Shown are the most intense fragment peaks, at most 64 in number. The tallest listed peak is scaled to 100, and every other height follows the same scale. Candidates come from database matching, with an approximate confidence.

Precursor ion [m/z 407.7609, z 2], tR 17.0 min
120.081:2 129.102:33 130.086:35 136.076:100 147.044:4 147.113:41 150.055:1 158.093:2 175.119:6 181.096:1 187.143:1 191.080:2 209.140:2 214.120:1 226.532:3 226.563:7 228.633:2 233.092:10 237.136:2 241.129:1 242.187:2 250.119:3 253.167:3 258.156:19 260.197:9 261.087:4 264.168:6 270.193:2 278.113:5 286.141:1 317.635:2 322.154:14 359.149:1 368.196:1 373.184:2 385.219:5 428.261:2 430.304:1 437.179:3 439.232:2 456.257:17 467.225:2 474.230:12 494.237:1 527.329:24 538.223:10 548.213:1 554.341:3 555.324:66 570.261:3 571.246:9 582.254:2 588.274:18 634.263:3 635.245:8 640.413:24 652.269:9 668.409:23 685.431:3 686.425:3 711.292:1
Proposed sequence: IRDAVIK
Estimated confidence: very strong
Formula: C36H67N11O10
Theoretical neutral mass: 813.5072 Da
Mass error: +0.0 ppm
Protein: Asparagine--tRNA ligase (asnS, A0ABX5QS12)
Protein's organism: Fervidobacterium changbaicum
Residues whose order the peaks leave open: I1-R2
Fragment ions:
b(5): 555.324
y(1): 147.113
y(1)-NH3: 130.086
y(1)-H2O: 129.102
a(6): 640.413
a(5): 527.329
b(6): 668.409
b(4): 456.257
y(2): 260.197
b(3): 385.219
b(2)-NH3: 253.167
b(4)-NH3: 439.232
b(2): 270.193
a(4): 428.261
b(4)++: 228.633
y(2)-H2O: 242.187
y(4): 430.304
int. DAV: 286.141
b(3)-NH3: 368.196

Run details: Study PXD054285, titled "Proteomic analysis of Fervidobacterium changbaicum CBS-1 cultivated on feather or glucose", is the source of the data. The sample was obtained from Fervidobacterium changbaicum. Experimental condition: strain: CBS-1; genome: CP026721. Digest: trypsin. Analysis was carried out on Orbitrap Exploris 480.